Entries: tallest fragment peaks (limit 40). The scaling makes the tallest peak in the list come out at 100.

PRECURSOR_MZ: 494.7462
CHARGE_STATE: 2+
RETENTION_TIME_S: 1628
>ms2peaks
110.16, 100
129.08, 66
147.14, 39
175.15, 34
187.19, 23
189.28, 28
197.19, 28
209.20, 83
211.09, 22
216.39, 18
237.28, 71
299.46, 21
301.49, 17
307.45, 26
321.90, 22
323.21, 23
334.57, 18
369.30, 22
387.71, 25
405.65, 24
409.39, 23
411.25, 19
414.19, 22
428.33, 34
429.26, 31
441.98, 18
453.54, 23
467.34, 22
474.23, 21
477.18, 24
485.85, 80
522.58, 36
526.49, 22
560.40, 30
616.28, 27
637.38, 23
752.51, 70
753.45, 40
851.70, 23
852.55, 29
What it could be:
* HVDDIYAR 99%
Mods: none
Chemical formula: C43H65N13O14
Monoisotopic mass: 987.4774 Da
Mass error: +0.5 ppm
Bonds covered: 6 of 7
From protein: Adenylosuccinate lyase (purB, Q9RSE6)
Location: 425-432
Species: Deinococcus radiodurans
Neutral mass: 987.478 Da
Interpreted peaks:
m/z 175.15: y1
m/z 409.39: y3
m/z 522.58: y4
m/z 637.38: y5
m/z 752.51: y6
m/z 851.70: y7
m/z 237.28: b2
m/z 467.34: b4
m/z 209.20: a2
m/z 485.85: prec-H2O²⁺
m/z 753.45: y6 13C

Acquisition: Protease used: trypsin. Ions fragmented via HCD. Low-resolution MS/MS; allow 0.5 m/z on fragment masses.